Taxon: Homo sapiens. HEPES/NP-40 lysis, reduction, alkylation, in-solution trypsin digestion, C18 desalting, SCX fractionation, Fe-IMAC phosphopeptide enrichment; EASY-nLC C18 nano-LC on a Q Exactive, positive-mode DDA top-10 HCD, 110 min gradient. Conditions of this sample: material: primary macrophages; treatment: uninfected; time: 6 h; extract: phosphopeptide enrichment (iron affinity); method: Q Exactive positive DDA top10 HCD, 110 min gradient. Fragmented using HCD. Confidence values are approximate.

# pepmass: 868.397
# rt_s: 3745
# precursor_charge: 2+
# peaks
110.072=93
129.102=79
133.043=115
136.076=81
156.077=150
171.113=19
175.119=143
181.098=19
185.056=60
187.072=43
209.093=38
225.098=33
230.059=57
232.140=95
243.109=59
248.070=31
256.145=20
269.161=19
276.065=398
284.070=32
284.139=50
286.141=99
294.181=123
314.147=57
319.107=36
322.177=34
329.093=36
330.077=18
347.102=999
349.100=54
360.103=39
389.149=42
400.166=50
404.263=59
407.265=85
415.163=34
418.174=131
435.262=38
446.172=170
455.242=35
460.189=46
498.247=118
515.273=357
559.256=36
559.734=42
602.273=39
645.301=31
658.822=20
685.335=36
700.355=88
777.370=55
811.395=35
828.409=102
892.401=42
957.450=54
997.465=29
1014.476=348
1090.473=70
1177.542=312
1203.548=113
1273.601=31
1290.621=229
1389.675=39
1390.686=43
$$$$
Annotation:
ion	m/z
a1	133.043
immonium Y	136.076
int AV	171.113
y1	175.119
int DA	187.072
y2	232.140
a2	248.070
int PW-CO	256.145
b2	276.065
int PW	284.139
int DAV	286.141
int QGQ	314.147
a3	319.107
b3-H2O	329.093
b3	347.102
a4	418.174
b4	446.172
y4-NH3	498.247
y4	515.273
b5	559.256
y6	700.355
y7-NH3	811.395
y7	828.409
y8	957.450
y9	1014.476
y10	1177.542
y11-NH3	1273.601
y11	1290.621
y12	1389.675
y12+i	1390.686
Sequence: C[+57.0215]DAVLYGEQGQPWGR, probability 0.99
PTMs: carbamidomethylation on C1
Formula: C75H110N22O24S
Monoisotopic mass: 1734.7784 Da
Bond coverage: 11 of 14
Protein: Integrin alpha-M (ITGAM, P11215)
Residues: 505-519
Species: Homo sapiens
Measured neutral mass: 1734.779 Da